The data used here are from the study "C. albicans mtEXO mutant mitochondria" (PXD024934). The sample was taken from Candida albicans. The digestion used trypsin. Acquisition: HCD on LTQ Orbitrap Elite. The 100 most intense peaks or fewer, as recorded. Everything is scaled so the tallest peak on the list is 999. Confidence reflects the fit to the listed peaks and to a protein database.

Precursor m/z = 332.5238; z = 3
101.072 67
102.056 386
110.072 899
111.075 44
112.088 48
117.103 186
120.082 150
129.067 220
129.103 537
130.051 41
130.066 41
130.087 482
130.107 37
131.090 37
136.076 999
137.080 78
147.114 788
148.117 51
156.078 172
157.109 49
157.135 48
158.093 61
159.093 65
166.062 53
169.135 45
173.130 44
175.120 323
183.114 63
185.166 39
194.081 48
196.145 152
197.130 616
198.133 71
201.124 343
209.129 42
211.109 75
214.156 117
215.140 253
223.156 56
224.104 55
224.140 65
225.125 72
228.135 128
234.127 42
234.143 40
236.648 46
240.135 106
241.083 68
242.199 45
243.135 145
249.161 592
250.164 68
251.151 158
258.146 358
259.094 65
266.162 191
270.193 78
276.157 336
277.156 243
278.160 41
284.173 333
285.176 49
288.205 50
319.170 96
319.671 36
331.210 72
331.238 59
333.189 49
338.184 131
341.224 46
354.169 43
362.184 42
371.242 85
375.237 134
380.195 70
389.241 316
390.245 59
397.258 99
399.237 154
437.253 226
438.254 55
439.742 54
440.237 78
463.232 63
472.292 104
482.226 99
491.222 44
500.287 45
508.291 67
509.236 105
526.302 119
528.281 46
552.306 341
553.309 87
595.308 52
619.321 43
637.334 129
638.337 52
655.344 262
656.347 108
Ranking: {"VQIEELHK": "99%"}
Monoisotopic mass: 994.5447 Da
Bonds covered: 6 of 7
Source protein: NADH dehydrogenase [ubiquinone] iron-sulfur protein 3, mitochondrial (ALI1, A0A1D8PJ73)
Protein's organism: Candida albicans
Observed mass: 994.550 Da
Fragment matches: 110.072 (immonium H), 147.114 (y1), 129.103 (y1-H2O), 130.087 (y1-NH3), 102.056 (immonium E), 284.173 (y2), 655.344 (y5), 266.162 (y2-H2O), 637.334 (y5-H2O), 228.135 (b2), 526.302 (y4), 656.347 (y5 M+1), 509.236 (int. EELH), 397.258 (y3), 319.170 (y5-H2O++), 440.237 (y7-NH3++), 211.109 (b2-NH3), 380.195 (int. ELH), 508.291 (y4-H2O), 101.072 (immonium Q), 439.742 (y7-H2O++), 638.337 (y5-H2O M+1), 148.117 (y1 M+1), 285.176 (y2 M+1), 111.075 (immonium H M+1), 362.184 (int. ELH-H2O), 131.090 (y1-NH3 M+1), 319.671 (y5-H2O++ M+1)